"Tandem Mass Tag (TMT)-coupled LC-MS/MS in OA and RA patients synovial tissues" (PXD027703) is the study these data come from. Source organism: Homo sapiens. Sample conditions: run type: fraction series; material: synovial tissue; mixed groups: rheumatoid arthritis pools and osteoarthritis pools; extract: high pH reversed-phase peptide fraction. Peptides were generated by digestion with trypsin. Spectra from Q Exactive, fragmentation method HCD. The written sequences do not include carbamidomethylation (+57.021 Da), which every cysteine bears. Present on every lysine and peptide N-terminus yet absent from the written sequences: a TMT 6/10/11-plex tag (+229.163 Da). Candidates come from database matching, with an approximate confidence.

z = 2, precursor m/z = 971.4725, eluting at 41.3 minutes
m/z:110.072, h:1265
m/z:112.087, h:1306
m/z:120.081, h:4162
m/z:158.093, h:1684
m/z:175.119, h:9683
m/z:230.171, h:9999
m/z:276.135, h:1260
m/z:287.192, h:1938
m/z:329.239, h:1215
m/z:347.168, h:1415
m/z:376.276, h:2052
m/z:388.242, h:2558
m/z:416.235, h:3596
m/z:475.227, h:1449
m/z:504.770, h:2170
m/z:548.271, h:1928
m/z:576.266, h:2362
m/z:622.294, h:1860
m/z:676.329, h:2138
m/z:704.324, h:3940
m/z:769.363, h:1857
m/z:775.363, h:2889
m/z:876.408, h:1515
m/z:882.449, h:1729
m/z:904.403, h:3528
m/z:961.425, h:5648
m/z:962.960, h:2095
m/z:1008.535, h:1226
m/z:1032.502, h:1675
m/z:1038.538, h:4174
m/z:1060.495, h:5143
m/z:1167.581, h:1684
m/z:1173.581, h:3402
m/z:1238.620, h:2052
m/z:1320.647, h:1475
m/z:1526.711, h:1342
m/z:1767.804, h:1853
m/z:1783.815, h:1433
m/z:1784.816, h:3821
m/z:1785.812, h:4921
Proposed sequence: GECQAEGVLFFQGDR
Reliability: 99%
Next best: n/a
Molecular formula: C81[13C]4H129N22[15N]O27S; Backbone bonds with an ion: 13 of 14; Source protein: Hemopexin (HPX, P02790); Protein positions: 152-166; Organism: Homo sapiens; Precursor neutral mass: 1940.930 Da
Ions assigned: 175.119 is y1, 347.168 is y3, 475.227 is y4, 622.294 is y5, 769.363 is y6, 882.449 is y7, 1038.538 is y9, 1167.581 is y10, 1238.620 is y11, 1526.711 is y13, 287.192 is b1, 416.235 is b2, 576.266 is b3, 704.324 is b4, 775.363 is b5, 904.403 is b6, 961.425 is b7, 1060.495 is b8, 1173.581 is b9, 1320.647 is b10, 158.093 is y1-NH3, 388.242 is a2, 548.271 is a3, 676.329 is a4, 876.408 is a6, 1032.502 is a8, 962.960 is prec-NH3^2+, 276.135 is internal-FQ, 112.087 is imm R-NH3, 120.081 is imm F, 230.171 is intact tag